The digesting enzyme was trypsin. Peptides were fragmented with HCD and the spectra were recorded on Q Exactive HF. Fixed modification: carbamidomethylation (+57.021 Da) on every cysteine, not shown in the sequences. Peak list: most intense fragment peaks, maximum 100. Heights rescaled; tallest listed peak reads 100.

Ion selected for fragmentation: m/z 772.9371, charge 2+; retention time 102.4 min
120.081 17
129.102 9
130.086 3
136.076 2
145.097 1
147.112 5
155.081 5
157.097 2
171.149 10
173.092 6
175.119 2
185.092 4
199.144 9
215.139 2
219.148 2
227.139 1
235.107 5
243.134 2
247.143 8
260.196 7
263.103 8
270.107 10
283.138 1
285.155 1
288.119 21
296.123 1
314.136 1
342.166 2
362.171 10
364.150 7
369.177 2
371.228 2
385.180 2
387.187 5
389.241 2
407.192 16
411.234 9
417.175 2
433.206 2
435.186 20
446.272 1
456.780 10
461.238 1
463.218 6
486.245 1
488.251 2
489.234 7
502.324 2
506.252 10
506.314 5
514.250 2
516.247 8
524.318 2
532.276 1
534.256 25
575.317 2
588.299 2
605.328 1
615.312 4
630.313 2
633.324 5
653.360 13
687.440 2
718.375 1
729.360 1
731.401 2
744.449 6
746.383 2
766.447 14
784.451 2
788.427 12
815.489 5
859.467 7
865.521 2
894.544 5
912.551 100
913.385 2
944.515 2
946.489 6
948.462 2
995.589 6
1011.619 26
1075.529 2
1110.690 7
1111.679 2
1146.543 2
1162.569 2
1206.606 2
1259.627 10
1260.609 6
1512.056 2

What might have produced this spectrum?
ATDFVVPGAGKLEIK, 0.99

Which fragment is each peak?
{"147.112": "y1+ +K", "260.196": "y2+ +I", "389.241": "y3+ +E", "502.324": "y4+ +L", "687.440": "y6+ +GK", "912.551": "y9+ +PGA", "456.780": "y9++", "1011.619": "y10+ +V", "506.314": "y10++", "1110.690": "y11+ +V", "173.092": "b2+ +AT", "288.119": "b3+ +D", "435.186": "b4+ +F", "534.256": "b5+ +V", "633.324": "b6+ +V", "129.102": "y1-H2O+", "130.086": "y1-NH3+", "371.228": "y3-H2O+", "894.544": "y9-H2O+", "155.081": "b2-H2O+", "270.107": "b3-H2O+", "417.175": "b4-H2O+", "516.247": "b5-H2O+", "615.312": "b6-H2O+", "145.097": "a2+", "407.192": "a4+", "605.328": "a6+", "171.149": "internal-VV-CO", "199.144": "internal-VV", "215.139": "internal-LE-CO", "219.148": "internal-FV-CO", "235.107": "internal-DF-CO", "243.134": "internal-LE", "247.143": "internal-FV", "263.103": "internal-DF", "283.138": "internal-PGAG", "362.171": "internal-DFV", "364.150": "internal-TDF", "411.234": "internal-PGAGK", "461.238": "internal-DFVV", "463.218": "internal-TDFV", "524.318": "internal-PGAGKL", "120.081": "F immonium"}

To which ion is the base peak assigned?
You are looking at y9+ at m/z 912.551, which corresponds to the last 9 residues (PGAGKLEIK), charge 1+.

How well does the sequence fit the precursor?
Calculated m/z: 772.9378; error: -0.9 ppm.